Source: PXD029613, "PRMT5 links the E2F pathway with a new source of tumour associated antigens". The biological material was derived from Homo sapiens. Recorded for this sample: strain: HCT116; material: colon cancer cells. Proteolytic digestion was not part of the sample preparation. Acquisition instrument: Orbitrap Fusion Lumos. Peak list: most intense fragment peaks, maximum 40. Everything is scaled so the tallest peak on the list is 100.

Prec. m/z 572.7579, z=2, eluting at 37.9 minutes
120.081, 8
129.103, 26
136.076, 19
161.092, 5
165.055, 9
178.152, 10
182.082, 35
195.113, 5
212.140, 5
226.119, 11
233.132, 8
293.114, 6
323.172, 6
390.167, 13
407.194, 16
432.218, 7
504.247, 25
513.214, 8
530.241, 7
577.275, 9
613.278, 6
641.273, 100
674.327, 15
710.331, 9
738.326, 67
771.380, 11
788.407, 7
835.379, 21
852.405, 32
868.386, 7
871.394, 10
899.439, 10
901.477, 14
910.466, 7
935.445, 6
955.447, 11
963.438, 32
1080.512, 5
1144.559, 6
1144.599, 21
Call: M[+15.9949]LDHQPPQY [very strong]
Modified residues: oxidation on M1 | Theoretical neutral mass: 1143.5019 Da | Precursor error: -0.6 ppm | Share of listed intensity explained: 69% | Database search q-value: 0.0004 | From protein: SWI/SNF-related matrix-associated actin-dependent regulator of chromatin subfamily D member 2 (SMARCD2, Q92925) | Taxon: Homo sapiens | Order not fixed by the main ion series: M1-H4
Fragment assignments: {"641.273": "b5", "738.326": "b6", "182.082": "y1", "963.438": "b8", "504.247": "y4", "835.379": "b7", "136.076": "imm. Y", "407.194": "y3", "674.327": "b6-CH4SO", "390.167": "y3-NH3", "226.119": "int QP", "771.380": "b7-CH4SO", "899.439": "b8-CH4SO", "577.275": "b5-CH4SO", "710.331": "a6", "233.132": "a2", "513.214": "b4", "323.172": "int QPP", "293.114": "y2-NH3", "613.278": "a5", "935.445": "a8", "195.113": "int PP"}